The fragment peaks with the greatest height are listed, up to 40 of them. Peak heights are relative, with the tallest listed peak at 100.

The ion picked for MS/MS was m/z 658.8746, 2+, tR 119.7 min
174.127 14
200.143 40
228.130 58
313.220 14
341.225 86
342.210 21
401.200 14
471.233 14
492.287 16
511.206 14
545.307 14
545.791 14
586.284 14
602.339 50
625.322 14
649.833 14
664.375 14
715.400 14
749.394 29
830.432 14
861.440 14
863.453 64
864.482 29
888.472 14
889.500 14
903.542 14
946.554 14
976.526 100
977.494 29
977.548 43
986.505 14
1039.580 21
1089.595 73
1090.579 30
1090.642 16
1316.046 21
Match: NLLLNFPNLMK (0.99)
PTMs: none
Error: +1.8 ppm
Share of listed intensity explained: 53%
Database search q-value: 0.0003
Taxon: Fasciola hepatica
Precursor neutral mass: 1315.735 Da
Order not shown by the fragments: N1-L2, P7-L9, M10-K11
Interpreted peaks:
228.130 b2
313.220 a3
341.225 b3
545.307 y9++
602.339 y5
715.400 b6
749.394 y6
863.453 y7
976.526 y8
1039.580 b9
1089.595 y9

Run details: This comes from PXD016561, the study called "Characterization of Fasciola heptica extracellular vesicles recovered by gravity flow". Origin (species): Fasciola hepatica. Recorded for this sample: material: extracellular vesicles from excretory-secretory products; time: adult stage, 5 h culture; extract: gravity flow dialysis isolation. The protease used was trypsin.